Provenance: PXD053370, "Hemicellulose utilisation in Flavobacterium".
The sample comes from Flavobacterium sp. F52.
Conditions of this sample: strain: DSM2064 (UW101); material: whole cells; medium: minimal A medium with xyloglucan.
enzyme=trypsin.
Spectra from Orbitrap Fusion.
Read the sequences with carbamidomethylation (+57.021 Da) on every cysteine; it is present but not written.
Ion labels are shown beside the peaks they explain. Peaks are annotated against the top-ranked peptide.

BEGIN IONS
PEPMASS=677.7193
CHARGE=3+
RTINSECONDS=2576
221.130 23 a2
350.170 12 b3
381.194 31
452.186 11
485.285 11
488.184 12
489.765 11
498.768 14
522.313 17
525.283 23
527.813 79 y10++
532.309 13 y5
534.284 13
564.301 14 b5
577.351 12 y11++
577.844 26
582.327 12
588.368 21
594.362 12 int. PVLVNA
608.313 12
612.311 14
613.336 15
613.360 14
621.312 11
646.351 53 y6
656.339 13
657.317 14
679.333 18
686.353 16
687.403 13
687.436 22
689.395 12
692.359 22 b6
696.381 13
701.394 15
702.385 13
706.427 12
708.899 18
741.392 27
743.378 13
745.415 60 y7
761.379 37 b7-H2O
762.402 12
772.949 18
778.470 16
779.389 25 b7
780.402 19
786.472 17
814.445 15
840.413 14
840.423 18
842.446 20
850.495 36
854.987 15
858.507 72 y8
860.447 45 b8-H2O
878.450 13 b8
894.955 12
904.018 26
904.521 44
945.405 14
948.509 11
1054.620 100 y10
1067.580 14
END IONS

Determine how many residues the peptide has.
The peptide has 19 residues.

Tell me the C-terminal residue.
Lysine, written K.

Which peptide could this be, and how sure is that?
TFTITQSVVPVLVNATVNK
Chance of being right: 99%
Not ruled out: none close